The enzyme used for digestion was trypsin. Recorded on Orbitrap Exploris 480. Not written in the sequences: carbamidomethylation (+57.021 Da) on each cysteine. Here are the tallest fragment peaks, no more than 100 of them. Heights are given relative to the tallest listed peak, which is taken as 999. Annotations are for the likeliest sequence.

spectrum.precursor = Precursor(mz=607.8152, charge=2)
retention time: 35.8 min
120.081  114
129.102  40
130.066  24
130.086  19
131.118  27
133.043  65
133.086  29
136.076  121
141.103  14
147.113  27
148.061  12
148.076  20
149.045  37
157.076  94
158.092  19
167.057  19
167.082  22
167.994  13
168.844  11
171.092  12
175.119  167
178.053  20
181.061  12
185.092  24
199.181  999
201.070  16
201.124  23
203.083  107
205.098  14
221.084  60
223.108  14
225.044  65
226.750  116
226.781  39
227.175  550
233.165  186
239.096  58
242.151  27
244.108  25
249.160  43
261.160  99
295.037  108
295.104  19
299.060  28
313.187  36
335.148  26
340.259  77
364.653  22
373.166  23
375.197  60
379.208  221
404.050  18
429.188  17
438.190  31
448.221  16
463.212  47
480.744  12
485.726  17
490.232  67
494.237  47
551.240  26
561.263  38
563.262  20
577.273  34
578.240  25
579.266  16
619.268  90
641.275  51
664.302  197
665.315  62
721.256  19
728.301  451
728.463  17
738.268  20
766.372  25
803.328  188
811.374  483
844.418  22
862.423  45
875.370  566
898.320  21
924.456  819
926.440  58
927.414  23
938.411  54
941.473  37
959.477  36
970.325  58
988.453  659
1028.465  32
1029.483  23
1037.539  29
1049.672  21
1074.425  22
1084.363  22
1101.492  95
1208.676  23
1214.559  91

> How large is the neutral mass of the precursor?
1213.616 Da, where the mass equals 2 times (m/z − 1.00728).

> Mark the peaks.
175.119 -> y(1) +R, 379.208 -> y(3) +GF, 494.237 -> y(4) +D, 641.275 -> y(5) +M[Oxidation], 728.301 -> y(6) +S, 364.653 -> y(6)++, 875.370 -> y(7) +F, 438.190 -> y(7)++, 988.453 -> y(8) +L, 227.175 -> b(2) +LI, 340.259 -> b(3) +L, 158.092 -> y(1)-NH3, 577.273 -> y(5)-CH4SO, 664.302 -> y(6)-CH4SO, 811.374 -> y(7)-CH4SO, 429.188 -> y(7)-H2O++, 924.456 -> y(8)-CH4SO, 485.726 -> y(8)-H2O++, 1037.539 -> y(9)-CH4SO, 199.181 -> a(2), 205.098 -> GF internal, 233.165 -> LF-CO internal, 261.160 -> LF internal, 120.081 -> immonium F

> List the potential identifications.
LILFSM[Oxidation]DGFR
Confidence: 0.99

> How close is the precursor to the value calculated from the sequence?
Using the theoretical m/z of 607.8155, one obtains an error of -0.6 ppm.

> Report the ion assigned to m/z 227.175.
Ion b(2) is the peak at m/z 227.175: the first 2 residues (LI), charge 1+.

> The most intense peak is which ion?
At m/z 199.181: a(2), corresponding to the first 2 residues (LI), charge 1+, minus CO.

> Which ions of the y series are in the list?
y1, y3, y4, y5, y6, y7 and y8.